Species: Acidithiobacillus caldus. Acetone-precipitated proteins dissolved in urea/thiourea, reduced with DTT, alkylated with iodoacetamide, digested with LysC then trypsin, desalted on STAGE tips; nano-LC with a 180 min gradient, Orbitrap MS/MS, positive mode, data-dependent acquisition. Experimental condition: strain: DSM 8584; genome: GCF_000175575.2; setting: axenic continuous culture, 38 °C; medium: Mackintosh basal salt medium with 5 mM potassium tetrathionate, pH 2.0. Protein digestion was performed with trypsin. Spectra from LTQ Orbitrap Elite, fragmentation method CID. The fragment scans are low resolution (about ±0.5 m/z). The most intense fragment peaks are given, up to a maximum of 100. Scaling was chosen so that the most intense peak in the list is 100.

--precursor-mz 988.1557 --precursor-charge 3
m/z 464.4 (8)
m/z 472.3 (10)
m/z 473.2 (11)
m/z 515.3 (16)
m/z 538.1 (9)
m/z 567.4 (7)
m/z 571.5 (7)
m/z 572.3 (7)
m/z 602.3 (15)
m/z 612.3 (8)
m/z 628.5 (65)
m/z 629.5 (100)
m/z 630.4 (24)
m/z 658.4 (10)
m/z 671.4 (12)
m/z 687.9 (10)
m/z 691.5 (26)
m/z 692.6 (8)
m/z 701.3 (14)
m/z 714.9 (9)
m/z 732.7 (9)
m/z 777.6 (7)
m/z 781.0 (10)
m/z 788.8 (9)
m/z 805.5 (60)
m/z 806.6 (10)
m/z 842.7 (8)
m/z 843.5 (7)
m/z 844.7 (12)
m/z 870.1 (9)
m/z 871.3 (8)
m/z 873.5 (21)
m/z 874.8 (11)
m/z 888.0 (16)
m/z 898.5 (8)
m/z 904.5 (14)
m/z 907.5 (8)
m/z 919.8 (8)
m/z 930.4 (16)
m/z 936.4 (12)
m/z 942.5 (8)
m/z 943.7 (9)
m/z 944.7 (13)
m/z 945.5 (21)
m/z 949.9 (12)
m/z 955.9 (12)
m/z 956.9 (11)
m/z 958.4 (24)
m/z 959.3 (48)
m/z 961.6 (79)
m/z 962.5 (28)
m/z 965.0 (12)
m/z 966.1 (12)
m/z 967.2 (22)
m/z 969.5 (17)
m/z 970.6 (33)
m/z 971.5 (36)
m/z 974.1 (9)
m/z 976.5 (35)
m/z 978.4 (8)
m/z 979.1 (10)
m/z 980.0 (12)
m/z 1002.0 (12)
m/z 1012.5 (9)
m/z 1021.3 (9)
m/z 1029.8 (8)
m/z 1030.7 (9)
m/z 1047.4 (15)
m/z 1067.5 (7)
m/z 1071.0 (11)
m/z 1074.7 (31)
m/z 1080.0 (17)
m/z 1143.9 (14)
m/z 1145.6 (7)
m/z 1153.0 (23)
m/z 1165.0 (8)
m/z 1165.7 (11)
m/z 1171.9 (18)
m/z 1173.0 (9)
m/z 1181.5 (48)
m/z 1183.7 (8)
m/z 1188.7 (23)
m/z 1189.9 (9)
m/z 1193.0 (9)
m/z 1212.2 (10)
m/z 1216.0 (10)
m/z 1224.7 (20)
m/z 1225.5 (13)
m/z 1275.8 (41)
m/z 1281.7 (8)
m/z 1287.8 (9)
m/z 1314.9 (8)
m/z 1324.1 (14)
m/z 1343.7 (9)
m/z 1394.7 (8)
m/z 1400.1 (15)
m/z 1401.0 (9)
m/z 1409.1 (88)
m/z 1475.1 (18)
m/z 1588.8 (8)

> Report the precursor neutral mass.
2961.445 Da, from (m/z − 1.00728) × 3.

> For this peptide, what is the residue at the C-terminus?
It is lysine (K).

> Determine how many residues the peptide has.
The peptide has 29 residues.

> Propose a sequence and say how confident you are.
- ADTNLSGPGYANQIDAWNLGVNGGLM[Oxidation]GIK - 99%

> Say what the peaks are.
y4	464.4
b5	515.3
b6	602.3
y7	691.5
y7 M+1	692.6
y15^2	781.0
y8	805.5
y8 M+1	806.6
b17^2	888.0
y9	904.5
y10	961.6
y10 M+1	962.5
b10	976.5
y11	1074.7
y22^2	1153.0
b23^2	1165.0
y23^2	1181.5
y12	1188.7
y12 M+1	1189.9
y24^2	1224.7
b26-H2O^2	1314.9
b28^2	1409.1
b16	1588.8

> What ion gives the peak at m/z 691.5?
The ion y7 gives the peak at m/z 691.5; it corresponds to the last 7 residues (GGLMGIK), charge 1+.

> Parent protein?
Porin (BAE27_08655, A0A1E7YM41), residues 250 to 278.

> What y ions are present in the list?
y4, y7, y8, y9, y10, y11, y12, y15, y22, y23 and y24.

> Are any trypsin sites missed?
There are none.